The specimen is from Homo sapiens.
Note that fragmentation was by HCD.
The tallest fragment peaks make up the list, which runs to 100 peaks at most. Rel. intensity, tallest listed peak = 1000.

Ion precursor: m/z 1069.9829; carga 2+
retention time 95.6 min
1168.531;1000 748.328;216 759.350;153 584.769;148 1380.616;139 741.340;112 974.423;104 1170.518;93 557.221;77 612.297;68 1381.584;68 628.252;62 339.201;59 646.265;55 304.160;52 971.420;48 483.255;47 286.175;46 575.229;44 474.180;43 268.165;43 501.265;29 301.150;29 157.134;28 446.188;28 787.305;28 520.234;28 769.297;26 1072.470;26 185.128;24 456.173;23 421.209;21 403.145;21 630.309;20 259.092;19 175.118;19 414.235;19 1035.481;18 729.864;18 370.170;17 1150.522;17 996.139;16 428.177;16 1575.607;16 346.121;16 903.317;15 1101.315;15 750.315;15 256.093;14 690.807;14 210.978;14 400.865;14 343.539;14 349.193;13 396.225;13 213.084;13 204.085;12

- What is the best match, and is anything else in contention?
  AITAGSEEPDPPPEPMSEER
Posterior probability: 99%

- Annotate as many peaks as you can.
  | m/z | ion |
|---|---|
| 1168.53 | y10 |
| 748.33 | y6 |
| 759.35 | b8 |
| 584.77 | y10^2+ |
| 1380.62 | y12 |
| 741.34 | b8-18 |
| 974.42 | y8 |
| 612.30 | b7-18 |
| 339.20 | b4-18 |
| 304.16 | y2 |
| 971.42 | b10 |
| 483.26 | b6-18 |
| 286.18 | b3 |
| 268.17 | b3-18 |
| 501.27 | b6 |
| 157.13 | a2 |
| 520.23 | y4 |
| 185.13 | b2 |
| 421.21 | int PPPE |
| 403.15 | int GSEE |
| 630.31 | b7 |
| 259.09 | int EE |
| 175.12 | y1 |
| 414.24 | b5 |
| 1150.52 | y10-18 |
| 346.12 | int SEE |
| 690.81 | y12^2+ |
| 396.23 | b5-18 |
| 213.08 | int PD |

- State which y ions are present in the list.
  y1, y2, y4, y6, y8, y10 and y12.

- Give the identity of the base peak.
  Identity of m/z 1168.531: y10 - the last 10 residues (PPPEPMSEER), charge 1+.

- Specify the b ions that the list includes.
  b2, b3, b5, b6, b7, b8 and b10.